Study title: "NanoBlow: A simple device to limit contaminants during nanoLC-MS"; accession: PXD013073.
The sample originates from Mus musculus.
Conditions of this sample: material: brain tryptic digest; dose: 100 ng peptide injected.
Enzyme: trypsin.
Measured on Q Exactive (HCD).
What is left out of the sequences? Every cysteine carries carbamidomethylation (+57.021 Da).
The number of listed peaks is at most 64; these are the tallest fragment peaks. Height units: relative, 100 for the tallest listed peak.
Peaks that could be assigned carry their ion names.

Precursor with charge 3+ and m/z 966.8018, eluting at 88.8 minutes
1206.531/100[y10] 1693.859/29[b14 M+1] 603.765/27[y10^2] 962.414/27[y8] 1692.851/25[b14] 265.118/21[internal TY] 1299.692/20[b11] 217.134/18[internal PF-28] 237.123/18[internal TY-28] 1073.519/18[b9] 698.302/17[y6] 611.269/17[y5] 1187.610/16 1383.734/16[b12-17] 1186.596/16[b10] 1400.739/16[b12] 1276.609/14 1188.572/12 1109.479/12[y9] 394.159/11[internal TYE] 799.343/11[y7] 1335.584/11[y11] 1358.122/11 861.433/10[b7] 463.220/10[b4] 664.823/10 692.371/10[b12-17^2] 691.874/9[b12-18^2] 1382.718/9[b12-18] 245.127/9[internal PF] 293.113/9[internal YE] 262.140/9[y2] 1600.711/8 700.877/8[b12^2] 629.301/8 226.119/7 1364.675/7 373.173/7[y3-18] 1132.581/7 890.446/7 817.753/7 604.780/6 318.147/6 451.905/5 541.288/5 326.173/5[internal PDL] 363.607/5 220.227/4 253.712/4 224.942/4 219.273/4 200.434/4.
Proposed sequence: AIYDIERPDLITYEPFYTSGYEDK - confident
Modifications: none; Chemical formula: C134H192N28O44; Intensity explained: 76%; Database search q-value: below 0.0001; Order taken from the database: A1-D4, I5-R7, P8-D9, G20-E22, D23-K24